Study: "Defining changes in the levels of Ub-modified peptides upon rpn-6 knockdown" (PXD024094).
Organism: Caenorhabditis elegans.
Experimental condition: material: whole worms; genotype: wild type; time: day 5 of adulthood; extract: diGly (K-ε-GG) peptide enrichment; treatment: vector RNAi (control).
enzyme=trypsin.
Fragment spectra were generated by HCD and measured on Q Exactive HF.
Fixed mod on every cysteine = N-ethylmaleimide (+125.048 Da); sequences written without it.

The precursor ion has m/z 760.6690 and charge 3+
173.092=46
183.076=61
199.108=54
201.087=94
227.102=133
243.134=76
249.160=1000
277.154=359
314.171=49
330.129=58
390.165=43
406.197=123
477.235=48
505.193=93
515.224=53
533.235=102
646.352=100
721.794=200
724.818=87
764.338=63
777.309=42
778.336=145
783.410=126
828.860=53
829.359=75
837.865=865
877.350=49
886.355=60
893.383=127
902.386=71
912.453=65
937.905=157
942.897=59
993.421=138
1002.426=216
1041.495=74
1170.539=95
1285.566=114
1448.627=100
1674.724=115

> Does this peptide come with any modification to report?
No modifications to list.

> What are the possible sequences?
1) YLEAEPEYDEEEHREQIT (confidence 99%)

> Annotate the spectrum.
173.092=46 internal-EA-CO
183.076=61 internal-EA-H2O
199.108=54 internal-EP-CO
201.087=94 internal-EA
227.102=133 internal-EP
243.134=76 internal-LE
249.160=1000 a2
277.154=359 b2
314.171=49 internal-LEA
330.129=58 internal-EAE
390.165=43 internal-PEY
406.197=123 b3
477.235=48 b4
505.193=93 internal-PEYD
515.224=53 unassigned
533.235=102 unassigned
646.352=100 y5
721.794=200 unassigned
724.818=87 y11^2
764.338=63 unassigned
777.309=42 unassigned
778.336=145 unassigned
783.410=126 y6
828.860=53 y13-H2O^2
829.359=75 y13-NH3^2
837.865=865 y13^2
877.350=49 unassigned
886.355=60 unassigned
893.383=127 y14-H2O^2
902.386=71 y14^2
912.453=65 y7
937.905=157 y15^2
942.897=59 unassigned
993.421=138 y16-H2O^2
1002.426=216 y16^2
1041.495=74 y8
1170.539=95 y9
1285.566=114 y10
1448.627=100 y11
1674.724=115 y13

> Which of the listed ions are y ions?
y5, y6, y7, y8, y9, y10, y11, y13, y14, y15 and y16.

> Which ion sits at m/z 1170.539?
m/z 1170.539 = y9; the last 9 residues (EEEHREQIT), charge 1+.

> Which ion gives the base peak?
The peak at m/z 249.160 is a2: the first 2 residues (YL), charge 1+, minus CO.

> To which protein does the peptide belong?
Vitellogenin-6 (vit-6, P18948), residues 1082 to 1099.